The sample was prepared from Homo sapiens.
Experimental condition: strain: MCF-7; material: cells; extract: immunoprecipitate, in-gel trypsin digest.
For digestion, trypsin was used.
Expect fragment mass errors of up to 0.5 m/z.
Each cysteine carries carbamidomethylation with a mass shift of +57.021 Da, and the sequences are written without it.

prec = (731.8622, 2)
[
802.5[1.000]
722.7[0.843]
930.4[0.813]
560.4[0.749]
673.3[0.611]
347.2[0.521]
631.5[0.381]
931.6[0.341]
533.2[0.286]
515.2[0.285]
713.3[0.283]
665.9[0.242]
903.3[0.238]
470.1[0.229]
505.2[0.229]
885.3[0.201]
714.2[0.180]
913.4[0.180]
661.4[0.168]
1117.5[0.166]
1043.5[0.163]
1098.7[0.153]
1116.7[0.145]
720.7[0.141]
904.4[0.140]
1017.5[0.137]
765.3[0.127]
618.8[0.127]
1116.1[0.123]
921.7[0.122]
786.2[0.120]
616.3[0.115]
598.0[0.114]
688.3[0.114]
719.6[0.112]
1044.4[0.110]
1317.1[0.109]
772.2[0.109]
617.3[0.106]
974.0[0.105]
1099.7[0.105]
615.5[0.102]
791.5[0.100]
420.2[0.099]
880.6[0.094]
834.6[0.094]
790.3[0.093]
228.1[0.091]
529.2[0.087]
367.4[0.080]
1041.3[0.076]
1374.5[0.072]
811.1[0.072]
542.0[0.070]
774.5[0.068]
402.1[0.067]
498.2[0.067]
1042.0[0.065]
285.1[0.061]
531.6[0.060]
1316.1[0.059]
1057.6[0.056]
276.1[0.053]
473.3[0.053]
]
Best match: GGSW[Dioxidation]IQEINVAEK, probability 0.85
PTMs: dioxidation on W4 | Formula: C63H99N17O23 | Calculated monoisotopic mass: 1461.7100 Da | Share of listed intensity explained: 60% | Protein: DNA-dependent protein kinase catalytic subunit (PRKDC, P78527) | Residues: 4024-4036 | Measured neutral mass: 1461.710 Da | Order taken from the database: G1-S3, E12-K13
Ions assigned: 276.1 = y2 | 347.2 = y3 | 402.1 = b4-H2O | 420.2 = b4 | 505.2 = a5 | 515.2 = b5-H2O | 533.2 = b5 | 560.4 = y5 | 631.5 = y10 2+ | 661.4 = b6 | 673.3 = y6 | 722.7 = prec-H2O 2+ | 772.2 = b7-H2O | 790.3 = b7 | 802.5 = y7 | 903.3 = b8 | 904.4 = b8 M+1 | 913.4 = y8-NH3 | 930.4 = y8 | 1017.5 = b9 | 1043.5 = y9 | 1044.4 = y9 M+1 | 1116.7 = b10